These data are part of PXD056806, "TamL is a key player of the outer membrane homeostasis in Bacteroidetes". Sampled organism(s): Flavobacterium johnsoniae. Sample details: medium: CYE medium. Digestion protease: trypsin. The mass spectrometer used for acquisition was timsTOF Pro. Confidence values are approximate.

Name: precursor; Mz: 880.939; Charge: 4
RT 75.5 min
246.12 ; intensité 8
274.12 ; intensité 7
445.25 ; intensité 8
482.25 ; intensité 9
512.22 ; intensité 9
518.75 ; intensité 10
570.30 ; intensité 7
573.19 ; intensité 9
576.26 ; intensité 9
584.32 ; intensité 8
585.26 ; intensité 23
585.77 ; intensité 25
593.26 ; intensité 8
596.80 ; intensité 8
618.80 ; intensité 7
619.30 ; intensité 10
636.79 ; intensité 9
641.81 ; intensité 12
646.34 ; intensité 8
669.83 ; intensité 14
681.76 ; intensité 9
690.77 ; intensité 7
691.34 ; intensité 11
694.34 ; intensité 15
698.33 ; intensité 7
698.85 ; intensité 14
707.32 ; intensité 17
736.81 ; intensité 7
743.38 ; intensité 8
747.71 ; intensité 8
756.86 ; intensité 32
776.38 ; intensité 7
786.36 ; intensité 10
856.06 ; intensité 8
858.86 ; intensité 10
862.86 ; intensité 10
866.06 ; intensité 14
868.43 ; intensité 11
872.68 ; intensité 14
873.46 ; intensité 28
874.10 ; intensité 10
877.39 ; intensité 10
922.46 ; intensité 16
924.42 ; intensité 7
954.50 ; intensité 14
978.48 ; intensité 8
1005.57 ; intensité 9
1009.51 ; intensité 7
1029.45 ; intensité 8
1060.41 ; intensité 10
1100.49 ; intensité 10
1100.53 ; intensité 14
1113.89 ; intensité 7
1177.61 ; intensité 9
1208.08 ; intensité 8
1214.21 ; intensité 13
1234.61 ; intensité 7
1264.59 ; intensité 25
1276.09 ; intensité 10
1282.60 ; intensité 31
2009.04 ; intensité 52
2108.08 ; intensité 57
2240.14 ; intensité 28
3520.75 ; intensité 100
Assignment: AIEHKDDLSC[Carbamidomethyl]LMVTYPSTHGVFESSIIEITK
Confidence in the match: 90%
Alternatives: n/a
Modifications: carbamidomethylation on C10
Chemical formula: C155H246N38O51S2
Monoisotopic mass: 3519.7266 Da
Matched intensity: 37%
Bond coverage: 8 of 30
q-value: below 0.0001
From protein: Glycine dehydrogenase (decarboxylating) (gcvP, A5FMT0)
Position in protein: 631-661
Taxon: Flavobacterium johnsoniae
Observed mass: 3519.727 Da
Order not shown by the fragments: A1-D6, D7-L8, Y15-K31
Ion assignments:
246.12 ; intensité 8 = none
274.12 ; intensité 7 = none
445.25 ; intensité 8 = none
482.25 ; intensité 9 = none
512.22 ; intensité 9 = none
518.75 ; intensité 10 = none
570.30 ; intensité 7 = none
573.19 ; intensité 9 = none
576.26 ; intensité 9 = b10-H2O++
584.32 ; intensité 8 = none
585.26 ; intensité 23 = b10++
585.77 ; intensité 25 = b10++ isotope
593.26 ; intensité 8 = none
596.80 ; intensité 8 = none
618.80 ; intensité 7 = none
619.30 ; intensité 10 = none
636.79 ; intensité 9 = none
641.81 ; intensité 12 = b11++
646.34 ; intensité 8 = none
669.83 ; intensité 14 = none
681.76 ; intensité 9 = none
690.77 ; intensité 7 = none
691.34 ; intensité 11 = none
694.34 ; intensité 15 = b6
698.33 ; intensité 7 = b12-H2O++
698.85 ; intensité 14 = none
707.32 ; intensité 17 = b12++
736.81 ; intensité 7 = none
743.38 ; intensité 8 = none
747.71 ; intensité 8 = none
756.86 ; intensité 32 = b13++
776.38 ; intensité 7 = none
786.36 ; intensité 10 = none
856.06 ; intensité 8 = none
858.86 ; intensité 10 = none
862.86 ; intensité 10 = none
866.06 ; intensité 14 = none
868.43 ; intensité 11 = none
872.68 ; intensité 14 = none
873.46 ; intensité 28 = none
874.10 ; intensité 10 = none
877.39 ; intensité 10 = none
922.46 ; intensité 16 = b8
924.42 ; intensité 7 = none
954.50 ; intensité 14 = y17++
978.48 ; intensité 8 = none
1005.57 ; intensité 9 = none
1009.51 ; intensité 7 = b9
1029.45 ; intensité 8 = none
1060.41 ; intensité 10 = none
1100.49 ; intensité 10 = none
1100.53 ; intensité 14 = none
1113.89 ; intensité 7 = none
1177.61 ; intensité 9 = none
1208.08 ; intensité 8 = none
1214.21 ; intensité 13 = none
1234.61 ; intensité 7 = none
1264.59 ; intensité 25 = b11-H2O
1276.09 ; intensité 10 = none
1282.60 ; intensité 31 = b11
2009.04 ; intensité 52 = y18
2108.08 ; intensité 57 = y19
2240.14 ; intensité 28 = none
3520.75 ; intensité 100 = none